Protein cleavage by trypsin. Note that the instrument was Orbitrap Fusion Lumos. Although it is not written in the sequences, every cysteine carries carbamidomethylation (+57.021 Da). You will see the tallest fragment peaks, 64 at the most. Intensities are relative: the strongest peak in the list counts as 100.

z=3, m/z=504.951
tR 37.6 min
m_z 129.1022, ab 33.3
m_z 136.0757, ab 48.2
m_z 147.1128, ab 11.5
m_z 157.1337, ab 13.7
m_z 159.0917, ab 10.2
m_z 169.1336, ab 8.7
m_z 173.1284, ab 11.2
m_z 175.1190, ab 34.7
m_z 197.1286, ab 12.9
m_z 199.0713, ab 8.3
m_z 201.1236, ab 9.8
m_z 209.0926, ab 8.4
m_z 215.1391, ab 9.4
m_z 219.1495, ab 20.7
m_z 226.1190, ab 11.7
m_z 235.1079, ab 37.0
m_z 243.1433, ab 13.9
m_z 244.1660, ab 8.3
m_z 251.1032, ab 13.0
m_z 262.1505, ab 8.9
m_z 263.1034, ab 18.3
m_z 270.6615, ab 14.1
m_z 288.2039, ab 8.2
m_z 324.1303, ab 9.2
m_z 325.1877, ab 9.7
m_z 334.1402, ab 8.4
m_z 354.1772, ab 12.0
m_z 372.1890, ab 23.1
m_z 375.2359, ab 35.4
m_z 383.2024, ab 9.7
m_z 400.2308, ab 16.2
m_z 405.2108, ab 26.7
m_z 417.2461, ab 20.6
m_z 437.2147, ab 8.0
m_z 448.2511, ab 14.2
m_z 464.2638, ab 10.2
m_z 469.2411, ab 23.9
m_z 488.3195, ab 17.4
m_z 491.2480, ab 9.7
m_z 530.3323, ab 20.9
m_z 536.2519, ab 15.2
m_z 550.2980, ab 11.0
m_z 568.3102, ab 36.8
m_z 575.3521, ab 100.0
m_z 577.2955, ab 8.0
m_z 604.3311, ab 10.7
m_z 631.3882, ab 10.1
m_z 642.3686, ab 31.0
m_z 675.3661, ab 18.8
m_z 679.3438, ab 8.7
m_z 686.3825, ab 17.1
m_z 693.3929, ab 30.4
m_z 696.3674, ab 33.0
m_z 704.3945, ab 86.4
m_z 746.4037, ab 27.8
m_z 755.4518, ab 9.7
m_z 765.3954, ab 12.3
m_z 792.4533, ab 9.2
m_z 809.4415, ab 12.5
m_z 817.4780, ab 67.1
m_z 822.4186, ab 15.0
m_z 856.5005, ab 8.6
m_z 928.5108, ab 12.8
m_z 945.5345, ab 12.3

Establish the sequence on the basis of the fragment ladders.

Precursor: m/z 504.951; charge: 3+; neutral mass: 1511.831 Da.

Start at 19.018 (water plus a proton) and follow the y series from the C-terminus:
y1 175.1190: +156.1012 = R
y2 288.2039: +113.0849 = L/I
y3 375.2359: +87.0320 = S
y4 488.3195: +113.0836 = L/I
y5 575.3521: +87.0326 = S
y6 704.3945: +129.0424 = E
y7 817.4780: +113.0835 = L/I
y8 945.5345: +128.0565 = Q
How far from the last y ion to MH+? 567.30 = a gap, left open

b series read N-terminus first; origin at a proton (1.007):
b2 243.1433: +242.1360 = a mass that would fit E + L/I, or K + N
b3 372.1890: +129.0457 = E
b4 469.2411: +97.0521 = P
b5 568.3102: +99.0691 = V
b6 696.3674: +128.0572 = Q

Reading, N- to C-terminus: <242.1360>EPVQLESLSLR (unresolved stretches are given as masses). Any L could be I.

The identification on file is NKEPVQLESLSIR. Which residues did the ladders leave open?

Gap 242.1360 -> NK (242.138)
The peptide's calculated mass is 1511.831 Da.

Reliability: very strong, 99%
Labelled peaks: y(5) = 575.3521; y(6) = 704.3945; y(7) = 817.4780; b(5) = 568.3102; y(3) = 375.2359; y(1) = 175.1190; b(6) = 696.3674; b(4) = 469.2411; b(3) = 372.1890; y(4) = 488.3195; y(6)-H2O = 686.3825; b(2) = 243.1433; int PV = 197.1286; y(8)-NH3 = 928.5108; y(8) = 945.5345; b(3)-H2O = 354.1772; b(2)-NH3 = 226.1190; int SL-CO = 173.1284; b(5)-H2O = 550.2980; y(8)-H2O^2 = 464.2638; int SL = 201.1236; int PVQ = 325.1877; b(6)-NH3 = 679.3438; int PV-CO = 169.1336; y(2) = 288.2039